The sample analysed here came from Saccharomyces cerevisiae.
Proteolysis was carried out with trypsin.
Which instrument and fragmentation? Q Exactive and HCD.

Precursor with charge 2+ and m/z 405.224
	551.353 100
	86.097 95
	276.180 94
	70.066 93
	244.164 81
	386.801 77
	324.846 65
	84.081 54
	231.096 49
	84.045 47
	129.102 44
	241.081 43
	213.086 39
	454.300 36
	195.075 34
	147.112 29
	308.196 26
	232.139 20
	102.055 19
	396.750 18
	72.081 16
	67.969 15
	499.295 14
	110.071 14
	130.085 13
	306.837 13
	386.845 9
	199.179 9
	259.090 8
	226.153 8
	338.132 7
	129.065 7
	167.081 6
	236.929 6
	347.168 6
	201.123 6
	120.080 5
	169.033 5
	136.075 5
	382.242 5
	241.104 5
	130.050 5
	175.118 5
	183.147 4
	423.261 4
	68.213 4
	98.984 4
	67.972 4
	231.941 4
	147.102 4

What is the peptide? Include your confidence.
EEPPLPK
Certainty: 90%

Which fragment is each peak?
[(147.112, "y1+ +K"), (244.164, "y2+ +P"), (454.300, "y4+ +PL"), (551.353, "y5+ +P"), (276.180, "y5++"), (259.090, "b2+ +EE"), (129.102, "y1-H2O+"), (130.085, "y1-NH3+"), (226.153, "y2-H2O+"), (241.081, "b2-H2O+"), (338.132, "b3-H2O+"), (102.055, "a1+"), (231.096, "a2+"), (308.196, "int PPL"), (70.066, "immonium P"), (84.045, "immonium E-H2O"), (84.081, "immonium K-NH3"), (86.097, "immonium L/I")]

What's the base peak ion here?
At m/z 551.353: y5+, corresponding to the last 5 residues (PPLPK), charge 1+.

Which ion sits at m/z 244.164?
The peak at m/z 244.164 belongs to y2+, i.e. the last 2 residues (PK), charge 1+.

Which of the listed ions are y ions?
y1, y2, y4 and y5.